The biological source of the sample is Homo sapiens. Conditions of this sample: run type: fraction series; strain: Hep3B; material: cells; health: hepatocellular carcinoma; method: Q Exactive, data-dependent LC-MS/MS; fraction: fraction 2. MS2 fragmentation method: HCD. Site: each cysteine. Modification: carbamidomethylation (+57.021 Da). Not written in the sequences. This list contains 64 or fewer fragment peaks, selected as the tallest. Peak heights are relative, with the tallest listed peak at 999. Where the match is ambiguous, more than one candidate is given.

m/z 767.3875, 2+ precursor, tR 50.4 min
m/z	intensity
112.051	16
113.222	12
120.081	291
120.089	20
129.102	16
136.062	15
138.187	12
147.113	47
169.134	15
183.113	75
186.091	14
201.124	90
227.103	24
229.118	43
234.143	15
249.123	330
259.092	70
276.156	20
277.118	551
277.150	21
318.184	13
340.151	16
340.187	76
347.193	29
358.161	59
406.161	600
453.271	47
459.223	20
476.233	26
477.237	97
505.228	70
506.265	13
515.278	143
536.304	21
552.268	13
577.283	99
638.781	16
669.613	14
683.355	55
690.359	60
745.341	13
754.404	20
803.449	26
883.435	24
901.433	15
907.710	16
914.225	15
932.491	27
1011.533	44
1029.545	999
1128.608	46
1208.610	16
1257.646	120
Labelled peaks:
  120.081 imm. F
  129.102 y1-H2O
  147.113 y1
  201.124 int. EV-CO
  227.103 int. PE
  229.118 int. EV
  249.123 a2
  259.092 int. EE
  276.156 y2
  277.118 b2
  340.151 int. EEV-H2O
  340.187 int. PEL
  347.193 y3
  358.161 int. EEV
  406.161 b3
  453.271 int. PELL
  476.233 y4
  477.237 a4
  505.228 b4
  506.265 y9-H2O 2+
  515.278 y9 2+
  577.283 y5
  690.359 y6
  803.449 y7
  932.491 y8
  1011.533 y9-H2O
  1029.545 y9
  1128.608 y10
  1257.646 y11
Best match: FEEVPELLTEAEK, probability 99%
PTMs: none; Chemical formula: C69H108N14O25; Explained intensity: 89%; Bond coverage: 11 of 12; Taxon: Homo sapiens; Precursor neutral mass: 1532.760 Da; Order not fixed by the main ion series: F1-E2